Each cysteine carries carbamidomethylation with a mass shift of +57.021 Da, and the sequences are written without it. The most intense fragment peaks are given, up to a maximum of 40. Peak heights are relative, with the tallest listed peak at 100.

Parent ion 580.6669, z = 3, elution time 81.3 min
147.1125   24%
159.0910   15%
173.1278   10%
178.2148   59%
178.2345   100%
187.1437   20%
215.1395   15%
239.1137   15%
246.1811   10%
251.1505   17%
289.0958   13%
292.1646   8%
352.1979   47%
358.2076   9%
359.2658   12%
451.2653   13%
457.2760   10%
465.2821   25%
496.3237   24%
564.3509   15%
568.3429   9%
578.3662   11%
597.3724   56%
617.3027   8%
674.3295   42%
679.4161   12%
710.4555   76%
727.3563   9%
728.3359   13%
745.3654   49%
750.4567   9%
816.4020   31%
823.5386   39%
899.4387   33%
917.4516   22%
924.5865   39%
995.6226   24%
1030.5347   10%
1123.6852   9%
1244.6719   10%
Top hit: KQTVCGAATLLTHLVK (confidence 99%)
PTMs: only the fixed ones | Elemental formula: C76H134N22O22S | Calculated mass: 1738.9764 Da | Precursor mass error: +1.4 ppm | Share of listed intensity explained: 74% | Cleavages seen: 13 of 15 | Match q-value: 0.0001 | Order not fixed by the main ion series: K1-T3
Peak identities:
y6: 710.4555
y5: 597.3724
b7: 745.3654
internal-LTH: 352.1979
b6: 674.3295
y7: 823.5386
y8: 924.5865
b9-H2O: 899.4387
b8: 816.4020
internal-LLTH: 465.2821
y4: 496.3237
y9: 995.6226
y1: 147.1125
b9: 917.4516
internal-TL-CO: 187.1437
internal-HL: 251.1505
internal-TL: 215.1395
internal-TH: 239.1137
b7-NH3: 728.3359
internal-THLV: 451.2653
internal-CGA: 289.0958
y3: 359.2658
y2: 246.1811
b12: 1244.6719
b10: 1030.5347
b4: 457.2760
y11: 1123.6852
b7-H2O: 727.3563
b3: 358.2076
b5: 617.3027

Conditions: Sample from Arabidopsis thaliana. The study asks whether the Arabidopsis histone chaperone ASF1 works with the HIRA (H3.3) or CAF-1 (H3.1) deposition pathway. Immunoprecipitation-mass spectrometry of tagged ASF1A and ASF1B from inflorescences identified interacting proteins, alongside genetic, chromatin and transcriptomic analyses of asf1 mutants. Sample conditions: strain: Col-0; method: IP-MS, 140 min gradient, Orbitrap. Protease used: trypsin. Tandem mass spectra were obtained by HCD.